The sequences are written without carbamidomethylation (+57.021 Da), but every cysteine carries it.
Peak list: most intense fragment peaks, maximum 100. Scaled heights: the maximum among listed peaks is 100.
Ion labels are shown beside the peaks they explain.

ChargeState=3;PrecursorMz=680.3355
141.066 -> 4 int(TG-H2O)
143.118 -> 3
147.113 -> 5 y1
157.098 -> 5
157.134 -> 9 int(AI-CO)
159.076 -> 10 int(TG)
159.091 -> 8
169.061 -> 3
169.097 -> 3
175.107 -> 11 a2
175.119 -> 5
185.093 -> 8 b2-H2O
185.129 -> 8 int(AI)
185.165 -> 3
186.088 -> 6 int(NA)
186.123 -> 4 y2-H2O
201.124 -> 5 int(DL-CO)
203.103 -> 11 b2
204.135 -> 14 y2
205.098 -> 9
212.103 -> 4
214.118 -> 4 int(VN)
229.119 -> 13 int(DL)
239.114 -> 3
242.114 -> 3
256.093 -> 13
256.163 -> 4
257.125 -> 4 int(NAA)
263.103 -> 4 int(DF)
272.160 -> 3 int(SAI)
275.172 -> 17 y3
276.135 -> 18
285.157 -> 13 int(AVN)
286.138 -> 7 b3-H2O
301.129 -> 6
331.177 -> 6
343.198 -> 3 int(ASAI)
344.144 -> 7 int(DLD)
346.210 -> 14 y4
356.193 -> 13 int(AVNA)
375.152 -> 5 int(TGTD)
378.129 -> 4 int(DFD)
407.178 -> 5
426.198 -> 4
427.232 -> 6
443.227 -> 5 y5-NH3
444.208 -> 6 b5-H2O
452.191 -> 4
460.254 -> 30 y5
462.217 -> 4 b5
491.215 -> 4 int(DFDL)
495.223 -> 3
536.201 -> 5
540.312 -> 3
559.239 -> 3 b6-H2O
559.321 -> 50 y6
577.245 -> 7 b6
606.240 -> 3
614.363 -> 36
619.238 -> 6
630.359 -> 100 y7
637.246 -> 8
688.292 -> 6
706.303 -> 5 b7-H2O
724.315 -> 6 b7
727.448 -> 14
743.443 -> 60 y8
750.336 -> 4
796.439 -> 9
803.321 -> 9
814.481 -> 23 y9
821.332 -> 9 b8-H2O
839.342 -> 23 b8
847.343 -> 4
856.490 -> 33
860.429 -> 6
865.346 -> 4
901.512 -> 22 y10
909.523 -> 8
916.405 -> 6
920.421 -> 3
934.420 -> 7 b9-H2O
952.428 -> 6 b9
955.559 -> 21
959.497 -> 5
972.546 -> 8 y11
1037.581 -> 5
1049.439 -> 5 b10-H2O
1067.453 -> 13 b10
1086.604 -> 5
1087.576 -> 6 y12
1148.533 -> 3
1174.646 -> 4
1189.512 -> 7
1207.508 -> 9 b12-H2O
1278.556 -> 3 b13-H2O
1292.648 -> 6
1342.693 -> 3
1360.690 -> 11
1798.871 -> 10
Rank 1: TTTGTDFDLDASAIAVNAAGK - confident
Formula: C86H139N23O34 | Theoretical neutral mass: 2037.9855 Da | Mass error: -0.4 ppm | Explained intensity: 63% | Cleavages seen: 17 of 20 | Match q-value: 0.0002 | Species: Streptomyces rimosus | Order not fixed by the main ion series: T3-T5

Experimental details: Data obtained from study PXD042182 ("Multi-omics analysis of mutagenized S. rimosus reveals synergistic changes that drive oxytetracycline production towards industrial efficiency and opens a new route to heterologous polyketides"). Sampled organism(s): Streptomyces rimosus subsp. rimosus. Sample details: material: cells. Digestion: trypsin. Measured on Q Exactive HF. Fragment peaks have been charge-reduced to 1+ wherever their charge could be determined.